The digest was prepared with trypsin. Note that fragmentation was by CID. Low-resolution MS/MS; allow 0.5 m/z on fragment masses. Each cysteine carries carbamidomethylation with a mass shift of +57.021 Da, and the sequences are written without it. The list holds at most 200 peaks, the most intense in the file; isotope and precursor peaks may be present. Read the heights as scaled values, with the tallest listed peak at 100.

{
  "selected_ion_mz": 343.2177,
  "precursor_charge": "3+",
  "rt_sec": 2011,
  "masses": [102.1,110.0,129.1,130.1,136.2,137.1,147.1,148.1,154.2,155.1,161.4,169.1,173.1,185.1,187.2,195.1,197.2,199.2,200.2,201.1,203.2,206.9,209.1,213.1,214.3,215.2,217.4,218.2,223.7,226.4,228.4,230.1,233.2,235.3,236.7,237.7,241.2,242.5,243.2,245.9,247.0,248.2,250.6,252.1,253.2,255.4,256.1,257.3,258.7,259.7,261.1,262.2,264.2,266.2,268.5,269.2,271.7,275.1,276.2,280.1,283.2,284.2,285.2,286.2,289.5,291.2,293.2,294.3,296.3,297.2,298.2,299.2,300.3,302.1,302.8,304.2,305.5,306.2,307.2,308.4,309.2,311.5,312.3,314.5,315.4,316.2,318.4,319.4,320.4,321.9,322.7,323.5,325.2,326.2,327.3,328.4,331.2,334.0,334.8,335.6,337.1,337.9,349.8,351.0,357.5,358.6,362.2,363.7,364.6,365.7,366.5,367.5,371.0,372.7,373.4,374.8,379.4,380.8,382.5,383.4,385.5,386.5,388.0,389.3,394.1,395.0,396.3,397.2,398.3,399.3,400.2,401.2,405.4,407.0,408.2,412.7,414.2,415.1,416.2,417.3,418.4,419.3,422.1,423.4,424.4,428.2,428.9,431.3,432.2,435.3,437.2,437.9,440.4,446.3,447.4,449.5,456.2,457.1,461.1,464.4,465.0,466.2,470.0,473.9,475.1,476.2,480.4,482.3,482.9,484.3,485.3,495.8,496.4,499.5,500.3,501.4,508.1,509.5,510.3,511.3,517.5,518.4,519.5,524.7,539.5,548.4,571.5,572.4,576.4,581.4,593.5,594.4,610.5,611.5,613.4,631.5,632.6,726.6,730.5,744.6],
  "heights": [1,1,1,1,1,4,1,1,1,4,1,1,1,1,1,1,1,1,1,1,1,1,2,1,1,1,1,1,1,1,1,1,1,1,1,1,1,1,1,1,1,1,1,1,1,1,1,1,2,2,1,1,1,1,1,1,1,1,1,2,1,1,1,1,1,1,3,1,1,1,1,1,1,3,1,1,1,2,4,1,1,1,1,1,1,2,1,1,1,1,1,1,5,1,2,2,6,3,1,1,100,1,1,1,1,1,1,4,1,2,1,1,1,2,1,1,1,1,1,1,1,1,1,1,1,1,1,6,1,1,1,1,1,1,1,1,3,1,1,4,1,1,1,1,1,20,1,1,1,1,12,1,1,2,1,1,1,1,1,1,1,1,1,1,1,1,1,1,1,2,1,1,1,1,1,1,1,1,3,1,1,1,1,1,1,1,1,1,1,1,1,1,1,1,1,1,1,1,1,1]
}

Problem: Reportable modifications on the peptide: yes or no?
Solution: Yes, it has a heavy SILAC label on R1 and a heavy SILAC label on K8.

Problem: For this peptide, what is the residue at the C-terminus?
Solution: It is lysine (K).

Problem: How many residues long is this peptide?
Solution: The peptide is 8 residues long.

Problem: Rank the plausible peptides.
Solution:
1. R[Label:13C(6)15N(4)]LHTILEK[Label:13C(6)15N(2)] (confidence 0.99)

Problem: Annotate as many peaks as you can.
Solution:
parent-H2O+++: 337.1
b7-H2O++: 428.2
b7++: 437.2
y3: 397.2
b3: 417.3
b6-H2O++: 363.7
y1-H2O: 137.1
b5-H2O++: 307.2
y1: 155.1
y4: 510.3
b6++: 372.7
y5++: 306.2
b5++: 316.2
b3++: 209.1
b2: 280.1
b4++: 259.7
b3 M+1: 418.4
y4 M+1: 511.3
y3 M+1: 398.3

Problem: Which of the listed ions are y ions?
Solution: y1, y3, y4 and y5.

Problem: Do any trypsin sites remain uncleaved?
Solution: Missed sites: 0.

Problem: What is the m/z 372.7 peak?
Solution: m/z 372.7 is due to b6++, that is, the first 6 residues (RLHTIL), charge 2+.